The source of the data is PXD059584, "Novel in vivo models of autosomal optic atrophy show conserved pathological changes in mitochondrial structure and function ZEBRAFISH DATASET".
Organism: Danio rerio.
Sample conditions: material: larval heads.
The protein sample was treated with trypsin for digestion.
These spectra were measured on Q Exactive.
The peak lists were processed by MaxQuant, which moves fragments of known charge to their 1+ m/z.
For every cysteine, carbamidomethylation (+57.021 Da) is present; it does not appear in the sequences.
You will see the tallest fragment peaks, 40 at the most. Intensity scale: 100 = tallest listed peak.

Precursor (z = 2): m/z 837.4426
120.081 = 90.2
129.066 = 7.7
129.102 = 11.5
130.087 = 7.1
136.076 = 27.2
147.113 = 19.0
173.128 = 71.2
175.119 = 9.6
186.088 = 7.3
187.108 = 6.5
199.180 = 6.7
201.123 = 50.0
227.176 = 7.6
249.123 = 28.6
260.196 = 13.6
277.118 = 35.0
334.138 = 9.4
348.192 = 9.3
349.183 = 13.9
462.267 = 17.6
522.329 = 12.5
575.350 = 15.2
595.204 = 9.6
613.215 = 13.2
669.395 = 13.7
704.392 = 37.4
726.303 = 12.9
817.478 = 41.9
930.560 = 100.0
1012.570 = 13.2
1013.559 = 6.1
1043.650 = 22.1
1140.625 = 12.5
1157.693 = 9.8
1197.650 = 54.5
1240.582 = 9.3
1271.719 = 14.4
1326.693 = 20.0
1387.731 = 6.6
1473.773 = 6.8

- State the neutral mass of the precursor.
  1672.871 Da, calculated as (m/z − 1.00728) × 2.

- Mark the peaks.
  147.113 -> y1 +K | 260.196 -> y2 +L | 522.329 -> y4 +YV | 669.395 -> y5 +F | 1012.570 -> y8 +TEL | 1140.625 -> y10 +GA | 1197.650 -> y11 +G | 1326.693 -> y12 +E | 1473.773 -> y13 +F | 201.123 -> b2 +SI | 348.192 -> b3 +F | 129.102 -> y1-18 | 130.087 -> y1-17 | 173.128 -> a2 | 129.066 -> internal GA | 186.088 -> internal GGA | 249.123 -> internal FE-28 | 277.118 -> internal FE | 334.138 -> internal FEG | 120.081 -> immonium F | 136.076 -> immonium Y

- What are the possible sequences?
  1. SIFEGGATELFYVLK [almost certain]

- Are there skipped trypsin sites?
  No missed cleavages.